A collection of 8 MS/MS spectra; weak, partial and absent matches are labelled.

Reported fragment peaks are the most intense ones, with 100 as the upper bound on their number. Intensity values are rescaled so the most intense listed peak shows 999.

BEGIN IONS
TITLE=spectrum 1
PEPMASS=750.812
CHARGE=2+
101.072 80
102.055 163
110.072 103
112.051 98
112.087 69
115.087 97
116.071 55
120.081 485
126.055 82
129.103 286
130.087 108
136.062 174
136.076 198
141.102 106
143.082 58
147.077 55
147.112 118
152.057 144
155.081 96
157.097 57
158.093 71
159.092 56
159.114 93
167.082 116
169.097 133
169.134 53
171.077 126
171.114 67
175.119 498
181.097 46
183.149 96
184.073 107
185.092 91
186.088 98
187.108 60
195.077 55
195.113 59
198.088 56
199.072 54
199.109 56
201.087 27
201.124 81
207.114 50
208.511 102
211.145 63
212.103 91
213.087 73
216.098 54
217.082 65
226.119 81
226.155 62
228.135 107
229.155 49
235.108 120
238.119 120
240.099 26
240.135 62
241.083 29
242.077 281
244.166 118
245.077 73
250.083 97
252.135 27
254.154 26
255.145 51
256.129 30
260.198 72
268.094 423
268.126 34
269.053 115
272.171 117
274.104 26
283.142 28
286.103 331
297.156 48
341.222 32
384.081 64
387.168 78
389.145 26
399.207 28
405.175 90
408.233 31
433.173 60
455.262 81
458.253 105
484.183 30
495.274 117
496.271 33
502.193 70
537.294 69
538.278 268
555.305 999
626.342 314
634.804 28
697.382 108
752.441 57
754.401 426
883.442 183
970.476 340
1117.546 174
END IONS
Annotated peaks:
175.12,y1 +R
458.25,y3 +PW
555.31,y4 +P
626.34,y5 +A
697.38,y6 +A
754.40,y7 +G
883.44,y8 +E
970.48,y9 +S
1117.55,y10 +F
269.05,b2 +S[Phospho]T
384.08,b3 +D
158.09,y1-NH3
537.29,y4-H2O
538.28,y4-NH3
171.08,b2-H3PO4
286.10,b3-H3PO4
433.17,b4-H3PO4
115.09,internal AA-CO
141.10,internal AP-CO
143.08,internal AA
169.10,internal AP
195.11,internal PP
199.07,internal TD-H2O
207.11,internal FS-CO
217.08,internal TD
235.11,internal FS
240.14,internal AAP
274.10,internal SEG
297.16,internal GAAP
102.06,immonium E
112.09,immonium R-NH3
120.08,immonium F
159.09,immonium W
Putative peptide: S[Phospho]TDFSEGAAPPWR (confidence 50%); alternatively ST[Phospho]DFSEGAAPPWR (confidence 45%)
These differ only in where the modification sits.

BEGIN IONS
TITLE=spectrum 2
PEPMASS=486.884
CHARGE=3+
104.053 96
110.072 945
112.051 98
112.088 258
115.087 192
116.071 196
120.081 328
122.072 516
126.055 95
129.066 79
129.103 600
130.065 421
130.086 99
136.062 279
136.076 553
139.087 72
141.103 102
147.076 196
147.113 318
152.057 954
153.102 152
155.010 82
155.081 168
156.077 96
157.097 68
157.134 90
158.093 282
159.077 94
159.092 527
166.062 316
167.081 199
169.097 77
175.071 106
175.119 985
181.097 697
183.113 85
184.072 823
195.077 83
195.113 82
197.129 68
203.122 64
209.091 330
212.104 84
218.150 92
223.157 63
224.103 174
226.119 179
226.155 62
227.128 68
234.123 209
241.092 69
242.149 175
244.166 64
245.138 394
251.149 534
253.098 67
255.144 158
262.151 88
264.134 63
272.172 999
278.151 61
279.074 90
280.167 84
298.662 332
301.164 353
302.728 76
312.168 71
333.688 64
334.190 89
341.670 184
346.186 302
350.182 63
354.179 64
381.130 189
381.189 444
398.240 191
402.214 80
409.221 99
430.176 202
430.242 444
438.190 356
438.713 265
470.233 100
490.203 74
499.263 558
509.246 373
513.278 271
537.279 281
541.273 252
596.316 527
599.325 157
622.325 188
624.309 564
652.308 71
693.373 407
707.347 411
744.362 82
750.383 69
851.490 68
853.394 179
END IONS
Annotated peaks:
175.12,y1 +R
346.19,y3 +GN
509.25,y4 +Y
622.33,y5 +L
693.37,y6 +A
750.38,y7 +G
158.09,y1-NH3
112.09,immonium R-NH3
136.08,immonium Y
Putative peptide: SQTQS[Phospho]PGALYGNR (confidence 50%); alternatively S[Phospho]QTQSPGALYGNR (confidence 25%); alternatively SQT[Phospho]QSPGALYGNR (confidence 10%)
These differ only in where the modification sits.

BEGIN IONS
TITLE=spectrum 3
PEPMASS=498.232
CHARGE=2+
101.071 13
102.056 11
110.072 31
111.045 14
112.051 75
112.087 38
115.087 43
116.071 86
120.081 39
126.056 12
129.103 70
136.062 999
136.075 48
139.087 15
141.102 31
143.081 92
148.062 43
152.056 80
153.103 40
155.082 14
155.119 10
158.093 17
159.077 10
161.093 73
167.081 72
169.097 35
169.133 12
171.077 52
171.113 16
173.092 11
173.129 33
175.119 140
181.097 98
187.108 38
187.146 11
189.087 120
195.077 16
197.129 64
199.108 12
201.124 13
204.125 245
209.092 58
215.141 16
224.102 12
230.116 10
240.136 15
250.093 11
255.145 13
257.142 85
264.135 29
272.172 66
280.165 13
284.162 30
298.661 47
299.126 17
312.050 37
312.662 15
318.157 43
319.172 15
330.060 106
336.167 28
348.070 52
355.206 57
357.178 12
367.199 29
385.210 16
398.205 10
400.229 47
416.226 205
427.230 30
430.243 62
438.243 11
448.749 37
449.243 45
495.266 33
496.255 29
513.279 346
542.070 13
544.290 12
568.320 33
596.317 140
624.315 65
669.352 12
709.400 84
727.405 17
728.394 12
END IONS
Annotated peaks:
175.12,y1 +R
319.17,y3 +GS
416.23,y4 +P
513.28,y5 +P
257.14,y5++
189.09,b2 +ST
158.09,y1-NH3
495.27,y5-H2O
496.26,y5-NH3
596.32,y6-H3PO4
298.66,y6-H3PO4++
709.40,y7-H3PO4
355.21,y7-H3PO4++
171.08,b2-H2O
284.16,b3-H2O
385.21,b4-H3PO4
161.09,a2
449.24,p-H3PO4++
112.09,immonium R-NH3
Putative peptide: STLT[Phospho]PPGSR (confidence 99%)
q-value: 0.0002

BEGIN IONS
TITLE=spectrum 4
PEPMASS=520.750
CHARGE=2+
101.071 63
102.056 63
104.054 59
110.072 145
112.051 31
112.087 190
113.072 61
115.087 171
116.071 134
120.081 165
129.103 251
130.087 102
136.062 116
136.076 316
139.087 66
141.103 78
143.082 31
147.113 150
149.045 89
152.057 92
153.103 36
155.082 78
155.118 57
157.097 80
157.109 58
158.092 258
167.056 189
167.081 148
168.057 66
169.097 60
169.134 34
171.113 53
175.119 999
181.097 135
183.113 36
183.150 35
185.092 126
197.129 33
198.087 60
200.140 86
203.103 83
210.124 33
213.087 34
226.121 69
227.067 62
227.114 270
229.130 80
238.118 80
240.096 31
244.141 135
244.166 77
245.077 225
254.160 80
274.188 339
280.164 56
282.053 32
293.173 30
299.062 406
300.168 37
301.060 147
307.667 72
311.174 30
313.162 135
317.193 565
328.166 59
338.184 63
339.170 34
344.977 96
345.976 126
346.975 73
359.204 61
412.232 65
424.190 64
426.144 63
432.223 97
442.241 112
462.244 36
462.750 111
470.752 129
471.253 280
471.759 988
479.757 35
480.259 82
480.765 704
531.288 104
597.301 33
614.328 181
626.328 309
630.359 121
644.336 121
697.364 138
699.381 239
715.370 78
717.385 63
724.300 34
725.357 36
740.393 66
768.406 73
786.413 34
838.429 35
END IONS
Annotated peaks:
175.12,y1 +R
317.19,y3 +AA
432.22,y4 +D
531.29,y5 +V
630.36,y6 +V
244.14,b2 +SR
724.30,b6
157.11,y1-H2O
158.09,y1-NH3
229.13,y2-NH3
300.17,y3-NH3
699.38,y7-H3PO4
227.11,b2-NH3
313.16,b3-H3PO4
412.23,b4-H3PO4
626.33,b6-H3PO4
697.36,b7-H3PO4
768.41,b8-H3PO4
471.76,p-H3PO4++
112.09,immonium R-NH3
Putative peptide: SRS[Phospho]VVDAAR (confidence 99%)
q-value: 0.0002

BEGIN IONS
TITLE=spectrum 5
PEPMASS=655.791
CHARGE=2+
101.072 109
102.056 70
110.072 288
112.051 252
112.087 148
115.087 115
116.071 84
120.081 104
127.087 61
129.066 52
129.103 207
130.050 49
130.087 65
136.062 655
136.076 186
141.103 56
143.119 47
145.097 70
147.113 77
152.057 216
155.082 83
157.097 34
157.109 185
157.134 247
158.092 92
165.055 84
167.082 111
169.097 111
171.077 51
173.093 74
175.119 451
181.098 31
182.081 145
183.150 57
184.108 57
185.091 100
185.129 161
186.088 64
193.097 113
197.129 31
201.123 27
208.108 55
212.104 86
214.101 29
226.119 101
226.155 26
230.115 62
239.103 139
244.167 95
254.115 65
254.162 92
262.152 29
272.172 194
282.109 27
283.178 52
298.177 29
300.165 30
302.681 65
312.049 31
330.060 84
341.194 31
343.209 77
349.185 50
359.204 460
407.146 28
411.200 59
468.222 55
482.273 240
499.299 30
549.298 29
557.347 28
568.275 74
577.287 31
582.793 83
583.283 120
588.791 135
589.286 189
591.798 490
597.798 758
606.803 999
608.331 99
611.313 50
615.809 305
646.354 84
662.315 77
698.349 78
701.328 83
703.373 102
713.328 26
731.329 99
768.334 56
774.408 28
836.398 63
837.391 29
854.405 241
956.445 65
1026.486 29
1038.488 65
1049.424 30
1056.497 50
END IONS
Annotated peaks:
175.12,y1 +R
262.15,y2 +S
359.20,y3 +P
254.16,b2 +RP
482.27,b4 +LD
611.31,b5 +E
698.35,b6 +S
1049.42,b9 +SS[Phospho]P
157.11,y1-H2O
158.09,y1-NH3
341.19,y3-H2O
731.33,y7-H3PO4
1056.50,y10-H3PO4
854.41,b8-H3PO4
1038.49,b10-H3PO4
606.80,p-H3PO4++
102.06,immonium E
112.09,immonium R-NH3
Putative peptide: RPLDESSS[Phospho]PSR (confidence 90%); alternatively RPLDESS[Phospho]SPSR (confidence 10%)
These differ only in where the modification sits.

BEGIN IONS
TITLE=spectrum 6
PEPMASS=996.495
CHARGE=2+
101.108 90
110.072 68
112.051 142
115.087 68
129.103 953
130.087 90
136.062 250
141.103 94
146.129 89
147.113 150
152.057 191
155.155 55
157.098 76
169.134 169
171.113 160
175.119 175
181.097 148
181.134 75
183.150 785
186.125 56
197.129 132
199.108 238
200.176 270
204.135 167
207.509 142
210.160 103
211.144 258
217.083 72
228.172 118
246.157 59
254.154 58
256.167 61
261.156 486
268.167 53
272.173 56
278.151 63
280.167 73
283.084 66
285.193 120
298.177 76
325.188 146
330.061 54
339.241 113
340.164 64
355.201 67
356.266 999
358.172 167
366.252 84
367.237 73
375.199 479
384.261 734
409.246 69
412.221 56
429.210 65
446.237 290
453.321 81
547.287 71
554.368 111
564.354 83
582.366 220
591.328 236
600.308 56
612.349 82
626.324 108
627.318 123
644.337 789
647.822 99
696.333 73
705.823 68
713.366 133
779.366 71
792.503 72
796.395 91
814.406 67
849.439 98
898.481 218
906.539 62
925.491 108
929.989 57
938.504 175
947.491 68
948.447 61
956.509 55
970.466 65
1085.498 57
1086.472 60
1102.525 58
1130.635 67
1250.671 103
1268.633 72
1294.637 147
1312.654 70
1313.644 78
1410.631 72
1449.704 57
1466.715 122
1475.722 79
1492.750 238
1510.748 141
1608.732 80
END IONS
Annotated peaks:
147.11,y1 +K
204.14,y2 +G
261.16,y3 +G
375.20,y4 +N
446.24,y5 +A
547.29,y6 +T
644.34,y7 +P
1410.63,y14
705.82,y14++
1608.73,y16 +PT
228.17,b2 +KV
285.19,b3 +G
384.26,b4 +V
582.37,b6 +PT
792.50,b8 +PI
906.54,b9 +N
591.33,b12++ +SST
129.10,y1-H2O
130.09,y1-NH3
186.13,y2-H2O
358.17,y4-NH3
429.21,y5-NH3
626.32,y7-H2O
627.32,y7-NH3
713.37,y8-H3PO4
814.41,y9-H3PO4
1102.53,y12-H3PO4
1312.65,y14-H3PO4
1510.75,y16-H3PO4
210.16,b2-H2O
211.14,b2-NH3
268.17,b3-NH3
366.25,b4-H2O
367.24,b4-NH3
564.35,b6-H2O
1250.67,b13-H3PO4
101.11,a1
200.18,a2
356.27,a4
554.37,a6
157.10,internal VG
169.13,internal VP-CO
171.11,internal PT-CO
181.10,internal PT-H2O
197.13,internal VP
199.11,internal PT
256.17,internal VGV
280.17,internal VPT-H2O
298.18,internal VPT
325.19,internal PIN
355.20,internal GVPT
409.25,internal PTPI
412.22,internal PINS
Putative peptide: KVGVPTPINSSTS[Phospho]PTANGGK (confidence 90%)

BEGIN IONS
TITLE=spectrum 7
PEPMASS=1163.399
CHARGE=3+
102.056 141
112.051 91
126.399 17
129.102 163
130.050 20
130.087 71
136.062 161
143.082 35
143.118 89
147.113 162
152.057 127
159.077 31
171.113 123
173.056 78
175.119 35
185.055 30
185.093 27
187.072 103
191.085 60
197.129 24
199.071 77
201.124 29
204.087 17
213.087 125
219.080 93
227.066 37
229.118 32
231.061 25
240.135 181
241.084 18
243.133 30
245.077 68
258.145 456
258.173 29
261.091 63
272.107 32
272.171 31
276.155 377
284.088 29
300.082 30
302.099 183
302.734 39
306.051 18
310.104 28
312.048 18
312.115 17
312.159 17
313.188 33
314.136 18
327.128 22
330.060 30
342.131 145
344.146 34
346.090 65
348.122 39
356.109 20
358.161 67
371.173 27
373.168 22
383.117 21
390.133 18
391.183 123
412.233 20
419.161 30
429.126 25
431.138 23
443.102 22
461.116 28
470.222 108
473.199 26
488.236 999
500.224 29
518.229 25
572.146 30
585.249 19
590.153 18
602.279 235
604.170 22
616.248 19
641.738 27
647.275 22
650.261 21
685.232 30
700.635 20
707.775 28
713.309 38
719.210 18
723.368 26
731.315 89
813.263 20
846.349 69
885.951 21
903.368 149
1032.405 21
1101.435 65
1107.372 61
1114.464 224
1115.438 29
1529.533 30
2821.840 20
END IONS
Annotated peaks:
147.11,y1 +K
276.16,y2 +E
391.18,y3 +D
488.24,y4 +P
602.28,y5 +N
731.32,y6 +E
846.35,y7 +D
903.37,y8 +G
1032.41,y9 +E
171.11,b2 +VA
258.15,b3 +S
518.23,b5 +ME
647.28,b6 +E
1107.37,b10
129.10,y1-H2O
130.09,y1-NH3
373.17,y3-H2O
470.22,y4-H2O
585.25,y5-NH3
713.31,y6-H2O
1101.44,y10-H3PO4
240.14,b3-H2O
371.17,b4-H2O
143.12,a2
159.08,internal AS
173.06,internal DG
185.09,internal PD-CO
187.07,internal GE
191.09,internal SM-CO
201.12,internal DL-CO
213.09,internal PD
219.08,internal SM
227.07,internal ED-H2O
229.12,internal DL
231.06,internal DD
243.13,internal LE
245.08,internal ED
261.09,internal ME
284.09,internal EDG-H2O
302.10,internal EDG
327.13,internal NPD
342.13,internal PDE
344.15,internal DDL
346.09,internal DDD
348.12,internal SME
358.16,internal DLE
390.13,internal MEE
419.16,internal ASME
431.14,internal EDGE
461.12,internal DDDD
102.06,immonium E
Putative peptide: VASMEEDDDDLEDGEIDDS[Phospho]ES[Phospho]EGDENPDEK (confidence 99%)
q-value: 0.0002

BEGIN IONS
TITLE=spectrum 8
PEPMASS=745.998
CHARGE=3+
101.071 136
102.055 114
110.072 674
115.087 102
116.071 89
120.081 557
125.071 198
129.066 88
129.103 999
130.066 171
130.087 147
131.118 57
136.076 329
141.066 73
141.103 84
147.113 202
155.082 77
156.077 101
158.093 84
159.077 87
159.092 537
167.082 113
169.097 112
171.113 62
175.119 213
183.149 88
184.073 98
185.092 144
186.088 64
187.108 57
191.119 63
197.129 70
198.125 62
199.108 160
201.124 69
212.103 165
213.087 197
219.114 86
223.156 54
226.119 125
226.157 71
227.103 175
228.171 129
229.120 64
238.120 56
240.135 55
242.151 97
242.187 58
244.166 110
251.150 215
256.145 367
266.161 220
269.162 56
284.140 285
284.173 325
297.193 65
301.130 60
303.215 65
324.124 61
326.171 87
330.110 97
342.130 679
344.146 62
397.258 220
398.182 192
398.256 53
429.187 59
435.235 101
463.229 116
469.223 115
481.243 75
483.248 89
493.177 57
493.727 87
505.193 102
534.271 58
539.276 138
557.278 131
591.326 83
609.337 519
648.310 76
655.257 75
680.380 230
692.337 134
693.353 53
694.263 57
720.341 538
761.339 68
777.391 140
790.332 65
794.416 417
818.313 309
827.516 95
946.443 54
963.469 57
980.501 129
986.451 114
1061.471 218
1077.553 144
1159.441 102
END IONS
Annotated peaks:
147.11,y1 +K
284.17,y2 +H
397.26,y3 +L
609.34,y5 +PD
680.38,y6 +A
794.42,y7 +N
980.50,y8 +W
1077.55,y9 +P
539.28,y9++
228.17,b2 +KV
655.26,b5 +S[Phospho]ME
818.31,b6 +Y
1159.44,b9 +PED
129.10,y1-H2O
130.09,y1-NH3
266.16,y2-H2O
591.33,y5-H2O
777.39,y7-NH3
963.47,y8-NH3
297.19,b3-H3PO4
557.28,b5-H3PO4
720.34,b6-H3PO4
946.44,b8-H3PO4
1061.47,b9-H3PO4
326.17,internal PDL
342.13,internal PED
398.18,internal PWN
463.23,internal PDLH
469.22,internal PWNA
505.19,internal YPED
102.06,immonium E
110.07,immonium H
136.08,immonium Y
159.09,immonium W
Putative peptide: KVS[Phospho]MEYPEDPWNAPDLHK (confidence 99%)
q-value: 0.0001

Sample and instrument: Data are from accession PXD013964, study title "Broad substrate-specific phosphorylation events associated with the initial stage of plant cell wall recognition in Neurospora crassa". The sample comes from Neurospora crassa. The digestion used trypsin. These spectra were measured on Q Exactive.